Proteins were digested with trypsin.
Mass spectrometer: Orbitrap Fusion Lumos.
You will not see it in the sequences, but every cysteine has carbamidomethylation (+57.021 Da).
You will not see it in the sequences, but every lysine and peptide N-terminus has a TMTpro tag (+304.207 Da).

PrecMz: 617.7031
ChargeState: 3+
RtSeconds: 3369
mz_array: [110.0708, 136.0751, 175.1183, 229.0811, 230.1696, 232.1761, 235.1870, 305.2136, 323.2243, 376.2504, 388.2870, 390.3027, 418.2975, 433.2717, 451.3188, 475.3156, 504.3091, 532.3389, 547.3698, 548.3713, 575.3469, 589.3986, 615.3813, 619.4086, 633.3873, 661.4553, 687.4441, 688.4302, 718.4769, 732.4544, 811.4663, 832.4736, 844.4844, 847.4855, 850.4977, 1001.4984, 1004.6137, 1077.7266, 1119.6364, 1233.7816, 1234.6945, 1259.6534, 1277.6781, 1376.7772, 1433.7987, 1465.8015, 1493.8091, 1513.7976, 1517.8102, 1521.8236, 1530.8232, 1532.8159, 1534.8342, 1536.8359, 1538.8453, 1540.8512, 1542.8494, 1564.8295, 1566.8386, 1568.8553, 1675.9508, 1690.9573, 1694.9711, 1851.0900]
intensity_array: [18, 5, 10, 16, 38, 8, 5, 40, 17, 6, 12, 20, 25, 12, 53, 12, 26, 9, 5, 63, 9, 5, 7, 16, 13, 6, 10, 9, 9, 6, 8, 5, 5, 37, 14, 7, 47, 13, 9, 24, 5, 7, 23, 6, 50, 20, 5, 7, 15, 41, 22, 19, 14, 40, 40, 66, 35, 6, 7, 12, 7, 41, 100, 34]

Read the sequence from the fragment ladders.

Given a precursor m/z of 617.7031 and a charge of 3+, the neutral mass equals 1850.087 Da.

From a start of water plus a proton (19.018), the y ions read from the C-terminal end:
y1 451.3188: +432.3010 = K(+304.21)
y2 548.3713: +97.0525 = P
y 1004.6137: +456.2424 = a gap of unknown composition
y 1119.6364: +115.0227 = D
y 1376.7772: +257.1408 = a gap that could be R + T
y 1433.7987: +57.0215 = G
From the last y ion to the whole peptide (MH+): 417.30 = L/I with the terminal +304.21

b series, read from the N-terminus, beginning at a proton (1.007):
b1 418.2975: +417.2902 = L/I with the terminal +304.21
b2 475.3156: +57.0181 = G
b3 532.3389: +57.0233 = G
b4 633.3873: +101.0484 = T
b5 732.4544: +99.0671 = V
b6 847.4855: +115.0311 = D

Together the steps give LGGTVD[gap 456.2424]PK, with each open stretch written as its mass. Mass does not tell L from I, so L stands for either.

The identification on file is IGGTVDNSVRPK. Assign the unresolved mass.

456.2424 Da is NSVR, whose residues add up to 456.244.
Total: 1850.087 Da calculated, 1850.087 Da from the precursor.

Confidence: 99%
Peak annotations: {"451.3188": "y1", "548.3713": "y2", "1004.6137": "y6", "1119.6364": "y7", "1376.7772": "y10", "1433.7987": "y11", "418.2975": "b1", "475.3156": "b2", "532.3389": "b3", "633.3873": "b4", "732.4544": "b5", "847.4855": "b6", "687.4441": "y3-17", "615.3813": "b4-18", "390.3027": "a1", "1851.0900": "p", "305.2136": "cleaved tag"}